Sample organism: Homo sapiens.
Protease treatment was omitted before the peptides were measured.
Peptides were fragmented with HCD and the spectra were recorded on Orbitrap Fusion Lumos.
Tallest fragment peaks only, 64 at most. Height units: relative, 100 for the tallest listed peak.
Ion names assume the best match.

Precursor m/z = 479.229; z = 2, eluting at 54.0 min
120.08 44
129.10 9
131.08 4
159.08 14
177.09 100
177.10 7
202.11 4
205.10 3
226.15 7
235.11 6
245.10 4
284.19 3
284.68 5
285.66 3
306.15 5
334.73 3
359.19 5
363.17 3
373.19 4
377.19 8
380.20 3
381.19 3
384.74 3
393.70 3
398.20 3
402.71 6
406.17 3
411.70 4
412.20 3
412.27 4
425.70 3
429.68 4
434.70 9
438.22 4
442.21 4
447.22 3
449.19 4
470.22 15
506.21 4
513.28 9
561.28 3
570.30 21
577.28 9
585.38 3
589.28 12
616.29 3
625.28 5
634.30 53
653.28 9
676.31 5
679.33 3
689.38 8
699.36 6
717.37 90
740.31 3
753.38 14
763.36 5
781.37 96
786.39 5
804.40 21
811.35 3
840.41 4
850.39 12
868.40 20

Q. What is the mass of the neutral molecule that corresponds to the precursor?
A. 956.443 Da, calculated as (m/z − 1.00728) × 2.

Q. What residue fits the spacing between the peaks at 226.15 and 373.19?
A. The separation is 147.04, consistent with methionine (M) with oxidation at residue mass 147.04.

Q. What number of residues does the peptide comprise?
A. Length: 9 residues.

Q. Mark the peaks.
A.
ion	m/z
y2	177.09
b2	226.15
b3	373.19
b5	577.28
b6	634.30
b7	781.37
b8	868.40
b8(2+)	434.70
y2-18	159.08
y3-18	306.15
y4-18	363.17
y8-18	811.35
b4-18	412.20
b5-64	513.28
b6-64	570.30
b6-18	616.29
b7-64	717.37
b7-18	763.36
b8-64	804.40
b8-18	850.39
b8-18(2+)	425.70
a7	753.38
a8	840.41
precursor-18(2+)	470.22
internal GF-28	177.10
internal GF	205.10
internal FS	235.11
internal PM(+15.99)	245.10
internal PM(+15.99)GF	449.19
internal PM(+15.99)GFG	506.21
internal PM(+15.99)GFGF	653.28
imm F	120.08

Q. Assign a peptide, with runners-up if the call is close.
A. KPM(+15.99)GFGFSA
Match confidence: 0.99
Could also be: none found

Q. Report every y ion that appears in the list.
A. y2.

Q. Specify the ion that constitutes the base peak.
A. m/z 177.09 corresponds to y2, i.e. the last 2 residues (SA), charge 1+.

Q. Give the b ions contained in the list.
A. b2, b3, b5, b6, b7 and b8.

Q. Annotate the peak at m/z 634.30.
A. The ion at m/z 634.30 is b6, corresponding to the first 6 residues (KPMGFG), charge 1+.